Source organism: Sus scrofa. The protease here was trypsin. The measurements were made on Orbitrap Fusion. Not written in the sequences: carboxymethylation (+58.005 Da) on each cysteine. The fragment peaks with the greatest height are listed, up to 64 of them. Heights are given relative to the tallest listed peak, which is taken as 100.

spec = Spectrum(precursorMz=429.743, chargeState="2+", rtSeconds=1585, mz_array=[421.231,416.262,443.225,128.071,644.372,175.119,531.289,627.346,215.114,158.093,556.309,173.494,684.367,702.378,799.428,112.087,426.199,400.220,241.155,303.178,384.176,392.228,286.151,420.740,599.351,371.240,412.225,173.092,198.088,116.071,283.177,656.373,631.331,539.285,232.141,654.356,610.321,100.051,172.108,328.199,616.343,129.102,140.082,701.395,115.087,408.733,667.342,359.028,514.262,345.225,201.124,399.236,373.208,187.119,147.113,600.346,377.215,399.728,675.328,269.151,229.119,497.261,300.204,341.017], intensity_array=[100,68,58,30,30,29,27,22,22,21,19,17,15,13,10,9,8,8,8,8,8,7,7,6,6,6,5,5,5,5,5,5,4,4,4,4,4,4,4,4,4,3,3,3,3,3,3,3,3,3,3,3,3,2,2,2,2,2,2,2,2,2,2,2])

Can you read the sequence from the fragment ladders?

Precursor: m/z 429.743; charge: 2+; neutral mass: 857.471 Da.

y-ion ladder, read starting at the C-terminus, from H2O plus a proton (19.018):
y1 175.119: +156.101 = R
y2 232.141: +57.022 = G
y3 345.225: +113.084 = L/I
y 702.378: +357.153 = an unread stretch
Last y ion to whole peptide (MH+): 156.10 = R

Stepping through the b ions from the N-terminus, beginning from a proton (1.007):
b2 286.151: +285.144 = possibly E + R, or V + W (order not shown)
b3 399.236: +113.085 = L/I
b4 514.262: +115.026 = D
b5 627.346: +113.084 = L/I
b6 684.367: +57.021 = G
How far from the last b ion to MH+ minus water? 156.10 = R

Between the cleavages of b 286.151 and y 702.378, by the precursor mass: 129.04 = E

We match the spectrum to RELDLGR, calculated mass 857.472 Da. Caveat: nothing in these steps tells L from I.

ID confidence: very strong
Identified fragments:
- precursor-NH3++, 421.231
- y4-NH3, 443.225
- y1, 175.119
- b5, 627.346
- y2-NH3, 215.114
- y1-NH3, 158.093
- y5-NH3, 556.309
- b6, 684.367
- y6, 702.378
- Imm-R-NH3, 112.087
- b2, 286.151
- precursor-H2O++, 420.740
- a5, 599.351
- a3, 371.240
- a6, 656.373
- y2, 232.141
- b5-NH3, 610.321
- y3-NH3, 328.199
- b6-NH3, 667.342
- b4, 514.262
- y3, 345.225
- int LD-CO, 201.124
- b3, 399.236
- int LD, 229.119